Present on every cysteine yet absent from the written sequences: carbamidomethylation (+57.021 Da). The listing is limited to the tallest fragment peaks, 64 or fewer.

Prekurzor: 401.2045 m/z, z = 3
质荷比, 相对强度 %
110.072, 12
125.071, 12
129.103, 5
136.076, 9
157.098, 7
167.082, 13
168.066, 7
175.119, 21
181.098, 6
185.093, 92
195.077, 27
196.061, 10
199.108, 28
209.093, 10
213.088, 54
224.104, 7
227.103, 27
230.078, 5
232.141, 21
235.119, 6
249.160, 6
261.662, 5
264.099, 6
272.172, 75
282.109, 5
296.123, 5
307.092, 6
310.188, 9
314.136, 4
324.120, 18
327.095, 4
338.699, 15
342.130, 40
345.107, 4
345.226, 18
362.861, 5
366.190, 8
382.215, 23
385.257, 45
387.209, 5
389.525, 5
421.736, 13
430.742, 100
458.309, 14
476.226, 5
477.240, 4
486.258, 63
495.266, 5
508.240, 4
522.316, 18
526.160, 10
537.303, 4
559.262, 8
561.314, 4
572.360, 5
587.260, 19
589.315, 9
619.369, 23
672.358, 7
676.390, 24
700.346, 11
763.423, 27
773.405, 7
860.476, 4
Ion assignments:
| m/z | ion |
|---|---|
| 175.119 | y(1) +R |
| 272.172 | y(2) +P |
| 385.257 | y(3) +L |
| 522.316 | y(4) +H |
| 261.662 | y(4)^2 |
| 619.369 | y(5) +P |
| 310.188 | y(5)^2 |
| 676.390 | y(6) +G |
| 338.699 | y(6)^2 |
| 763.423 | y(7) +S |
| 382.215 | y(7)^2 |
| 860.476 | y(8) +P |
| 430.742 | y(8)^2 |
| 495.266 | y(9)^2 +E |
| 362.861 | y(10)^3 +P |
| 213.088 | b(2) +DP |
| 342.130 | b(3) +E |
| 421.736 | y(8)-H2O^2 |
| 486.258 | y(9)-H2O^2 |
| 195.077 | b(2)-H2O |
| 324.120 | b(3)-H2O |
| 185.093 | a(2) |
| 314.136 | a(3) |
| 199.108 | int. PE-CO |
| 209.093 | int. PE-H2O |
| 227.103 | int. PE |
| 235.119 | int. PH |
| 476.226 | int. PSGPH |
| 589.315 | int. PSGPHL |
| 110.072 | imm. H |
Peptide: DPEPSGPHLPR
Match confidence: firm, 99%
Close rivals: -
Mods: none | Monoisotopic mass: 1200.5887 Da | Intensity explained: 75% | Backbone bonds with an ion: 10 of 10 | Protein's organism: Homo sapiens | Precursor neutral mass: 1200.592 Da | Stretches of unproven order: none

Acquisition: The sample originates from Homo sapiens. Fragmentation by HCD.